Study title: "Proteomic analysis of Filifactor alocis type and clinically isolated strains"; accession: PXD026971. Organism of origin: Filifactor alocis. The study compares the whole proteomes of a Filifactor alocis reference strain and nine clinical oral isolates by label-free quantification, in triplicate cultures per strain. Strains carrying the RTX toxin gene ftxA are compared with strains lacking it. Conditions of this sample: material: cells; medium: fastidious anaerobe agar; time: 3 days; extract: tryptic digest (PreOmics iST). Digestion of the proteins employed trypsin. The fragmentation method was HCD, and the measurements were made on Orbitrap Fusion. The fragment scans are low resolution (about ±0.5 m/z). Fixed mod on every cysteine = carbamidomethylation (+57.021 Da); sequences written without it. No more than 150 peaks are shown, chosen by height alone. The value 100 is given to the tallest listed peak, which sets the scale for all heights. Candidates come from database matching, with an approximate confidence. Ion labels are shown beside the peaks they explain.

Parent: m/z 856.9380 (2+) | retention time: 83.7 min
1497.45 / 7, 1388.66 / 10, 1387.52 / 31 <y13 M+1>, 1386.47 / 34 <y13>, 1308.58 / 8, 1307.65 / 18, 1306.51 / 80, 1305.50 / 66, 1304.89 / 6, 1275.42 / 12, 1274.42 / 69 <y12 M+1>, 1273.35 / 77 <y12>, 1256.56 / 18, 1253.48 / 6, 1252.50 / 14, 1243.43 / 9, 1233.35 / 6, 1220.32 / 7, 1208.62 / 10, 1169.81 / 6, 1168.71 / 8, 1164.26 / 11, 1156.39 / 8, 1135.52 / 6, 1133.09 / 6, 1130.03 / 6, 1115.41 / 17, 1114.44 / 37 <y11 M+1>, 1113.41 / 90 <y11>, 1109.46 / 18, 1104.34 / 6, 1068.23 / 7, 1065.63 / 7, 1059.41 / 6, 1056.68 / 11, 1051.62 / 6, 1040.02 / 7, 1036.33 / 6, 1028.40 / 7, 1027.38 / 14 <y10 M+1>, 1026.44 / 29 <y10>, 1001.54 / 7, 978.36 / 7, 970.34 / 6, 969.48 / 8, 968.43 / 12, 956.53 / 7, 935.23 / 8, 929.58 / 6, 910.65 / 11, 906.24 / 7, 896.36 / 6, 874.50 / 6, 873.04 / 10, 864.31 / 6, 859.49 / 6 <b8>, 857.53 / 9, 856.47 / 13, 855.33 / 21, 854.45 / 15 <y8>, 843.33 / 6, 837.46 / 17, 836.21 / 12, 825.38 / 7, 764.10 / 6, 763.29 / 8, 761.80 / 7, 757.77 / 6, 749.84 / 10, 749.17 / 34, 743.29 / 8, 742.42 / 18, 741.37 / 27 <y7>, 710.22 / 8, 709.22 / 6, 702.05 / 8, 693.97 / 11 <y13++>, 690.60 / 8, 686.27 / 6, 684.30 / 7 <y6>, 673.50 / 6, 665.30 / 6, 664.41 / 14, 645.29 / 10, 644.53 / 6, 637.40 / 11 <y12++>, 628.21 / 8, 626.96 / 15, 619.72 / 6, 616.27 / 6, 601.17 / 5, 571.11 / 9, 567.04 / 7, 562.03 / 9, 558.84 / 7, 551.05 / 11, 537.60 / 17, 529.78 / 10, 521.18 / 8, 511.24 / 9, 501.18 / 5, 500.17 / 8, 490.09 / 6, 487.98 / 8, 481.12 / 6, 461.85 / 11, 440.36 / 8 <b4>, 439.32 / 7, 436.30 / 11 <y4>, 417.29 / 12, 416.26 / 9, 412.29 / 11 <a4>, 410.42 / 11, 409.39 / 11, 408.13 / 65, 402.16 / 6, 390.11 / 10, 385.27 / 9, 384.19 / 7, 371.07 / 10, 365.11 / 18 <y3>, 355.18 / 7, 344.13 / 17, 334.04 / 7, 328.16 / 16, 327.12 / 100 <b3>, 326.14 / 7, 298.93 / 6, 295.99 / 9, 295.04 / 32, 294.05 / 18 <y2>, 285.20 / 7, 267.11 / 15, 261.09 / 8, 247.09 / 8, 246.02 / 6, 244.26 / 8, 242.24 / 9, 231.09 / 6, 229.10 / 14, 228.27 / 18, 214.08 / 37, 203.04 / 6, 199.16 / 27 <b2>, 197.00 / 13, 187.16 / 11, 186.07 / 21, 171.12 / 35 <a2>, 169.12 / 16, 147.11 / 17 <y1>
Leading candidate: VVQICSGDLGFTAAFK (very strong)
Modified residues: only the fixed ones; Chemical formula: C77H121N19O23S; Monoisotopic mass: 1711.8603 Da; Cleavages seen: 12 of 15; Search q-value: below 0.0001; Residues the ladder does not order: G7-D8, F11-T12